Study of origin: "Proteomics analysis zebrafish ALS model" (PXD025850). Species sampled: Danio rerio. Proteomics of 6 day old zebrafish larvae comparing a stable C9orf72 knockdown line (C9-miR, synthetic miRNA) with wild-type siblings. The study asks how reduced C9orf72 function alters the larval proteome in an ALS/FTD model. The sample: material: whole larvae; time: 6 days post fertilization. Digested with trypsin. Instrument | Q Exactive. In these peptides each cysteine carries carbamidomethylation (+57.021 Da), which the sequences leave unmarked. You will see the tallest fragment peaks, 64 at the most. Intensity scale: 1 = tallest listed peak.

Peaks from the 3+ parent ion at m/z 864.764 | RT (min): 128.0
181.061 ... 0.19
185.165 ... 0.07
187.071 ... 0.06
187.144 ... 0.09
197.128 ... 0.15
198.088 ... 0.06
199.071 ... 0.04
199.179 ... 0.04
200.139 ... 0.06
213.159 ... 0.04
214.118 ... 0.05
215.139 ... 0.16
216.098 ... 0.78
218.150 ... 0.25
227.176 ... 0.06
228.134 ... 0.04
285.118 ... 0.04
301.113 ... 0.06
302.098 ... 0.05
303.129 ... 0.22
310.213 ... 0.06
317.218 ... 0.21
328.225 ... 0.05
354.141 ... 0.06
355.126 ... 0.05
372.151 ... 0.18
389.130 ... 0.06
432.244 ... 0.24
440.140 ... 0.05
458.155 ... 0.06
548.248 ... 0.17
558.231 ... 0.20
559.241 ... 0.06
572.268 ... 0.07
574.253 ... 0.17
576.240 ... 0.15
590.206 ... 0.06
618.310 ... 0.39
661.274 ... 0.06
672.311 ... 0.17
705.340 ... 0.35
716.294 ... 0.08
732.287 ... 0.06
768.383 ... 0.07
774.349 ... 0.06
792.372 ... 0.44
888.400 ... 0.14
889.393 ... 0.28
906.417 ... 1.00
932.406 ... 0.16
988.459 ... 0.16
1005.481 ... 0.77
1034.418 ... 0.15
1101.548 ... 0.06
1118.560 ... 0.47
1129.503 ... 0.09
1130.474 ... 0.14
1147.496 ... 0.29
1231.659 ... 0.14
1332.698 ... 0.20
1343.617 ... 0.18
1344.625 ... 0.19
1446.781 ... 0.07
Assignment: SQSSWGTGENILTLLVNSSGEDVAK - 99%
PTMs: none
Formula: C110H178N30O42
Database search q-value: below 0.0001
Protein match: Lamin-B2 (lmnb2, B3DFN3)
Location: 516-540
Taxon: Danio rerio
Ions assigned: 185.17 -> internal LV-CO | 187.07 -> internal GE | 187.14 -> internal LT-CO | 197.13 -> internal LT-H2O | 198.09 -> b2-H2O | 199.07 -> b2-NH3 | 199.18 -> internal IL-CO | 200.14 -> y2-H2O | 213.16 -> internal LV | 214.12 -> internal VN | 215.14 -> internal LT | 216.10 -> b2 | 218.15 -> y2 | 227.18 -> internal IL | 228.13 -> internal NI | 285.12 -> b3-H2O | 301.11 -> internal GEN | 302.10 -> internal GED | 303.13 -> b3 | 310.21 -> internal ILT-H2O | 317.22 -> y3 | 328.23 -> internal ILT | 372.15 -> b4-H2O | 389.13 -> internal SGED | 432.24 -> y4 | 548.25 -> a5 | 558.23 -> b5-H2O | 576.24 -> b5 | 618.31 -> y6 | 705.34 -> y7 | 716.29 -> b7-H2O | 792.37 -> y8 | 888.40 -> y9-H2O | 889.39 -> y9-NH3 | 906.42 -> y9 | 988.46 -> y10-NH3 | 1005.48 -> y10 | 1034.42 -> b10 | 1101.55 -> y11-NH3 | 1118.56 -> y11 | 1130.47 -> b11-NH3 | 1147.50 -> b11 | 1231.66 -> y12 | 1332.70 -> y13 | 1343.62 -> b13-H2O | 1344.63 -> b13-H2O M+1